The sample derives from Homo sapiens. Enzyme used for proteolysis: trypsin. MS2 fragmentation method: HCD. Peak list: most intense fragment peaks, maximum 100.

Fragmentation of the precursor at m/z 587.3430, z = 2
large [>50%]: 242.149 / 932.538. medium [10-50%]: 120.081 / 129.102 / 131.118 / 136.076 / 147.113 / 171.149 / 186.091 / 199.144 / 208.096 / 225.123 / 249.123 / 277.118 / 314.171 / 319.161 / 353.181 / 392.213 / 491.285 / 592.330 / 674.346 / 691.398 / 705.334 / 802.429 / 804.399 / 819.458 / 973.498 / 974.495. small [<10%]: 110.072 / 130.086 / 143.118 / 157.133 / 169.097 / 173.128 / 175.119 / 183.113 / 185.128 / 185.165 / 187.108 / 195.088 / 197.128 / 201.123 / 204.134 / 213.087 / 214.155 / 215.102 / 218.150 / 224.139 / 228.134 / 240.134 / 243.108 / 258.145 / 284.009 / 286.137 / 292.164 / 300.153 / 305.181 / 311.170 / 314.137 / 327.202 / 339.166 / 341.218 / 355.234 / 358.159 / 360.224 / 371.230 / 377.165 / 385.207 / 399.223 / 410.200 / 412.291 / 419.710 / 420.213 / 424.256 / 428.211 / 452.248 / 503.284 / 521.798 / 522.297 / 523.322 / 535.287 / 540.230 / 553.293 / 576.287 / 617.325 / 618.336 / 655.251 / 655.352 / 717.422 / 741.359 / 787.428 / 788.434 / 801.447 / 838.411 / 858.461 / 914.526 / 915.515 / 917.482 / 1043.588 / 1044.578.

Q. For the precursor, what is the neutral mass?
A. The neutral mass is 1172.671 Da, from (m/z − 1.00728) × 2.

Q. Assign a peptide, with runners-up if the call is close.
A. LQLQVTVSSAK, near certain

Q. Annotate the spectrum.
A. 147.113 is y1, 218.150 is y2, 305.181 is y3, 392.213 is y4, 491.285 is y5, 592.330 is y6, 691.398 is y7, 819.458 is y8, 932.538 is y9, 242.149 is b2, 355.234 is b3, 129.102 is y1-H2O, 130.086 is y1-NH3, 201.123 is y2-NH3, 801.447 is y8-H2O, 802.429 is y8-NH3, 914.526 is y9-H2O, 915.515 is y9-NH3, 521.798 is y10-H2O++, 224.139 is b2-H2O, 225.123 is b2-NH3, 214.155 is a2, 169.097 is internal VS-H2O, 187.108 is internal VS, 228.134 is internal QV, 341.218 is internal LQV, 522.297 is y10-H2O++ M+1

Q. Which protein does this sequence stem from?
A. NEDD4-like E3 ubiquitin-protein ligase WWP1 (WWP1, Q9H0M0), residues 18 to 28.

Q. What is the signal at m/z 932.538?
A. The signal at m/z 932.538 corresponds to y9, namely the last 9 residues (LQVTVSSAK), charge 1+.

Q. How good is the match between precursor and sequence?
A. Referenced to the computed m/z of 587.3455, the error is -4.3 ppm.

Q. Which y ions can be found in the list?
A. y1, y2, y3, y4, y5, y6, y7, y8 and y9.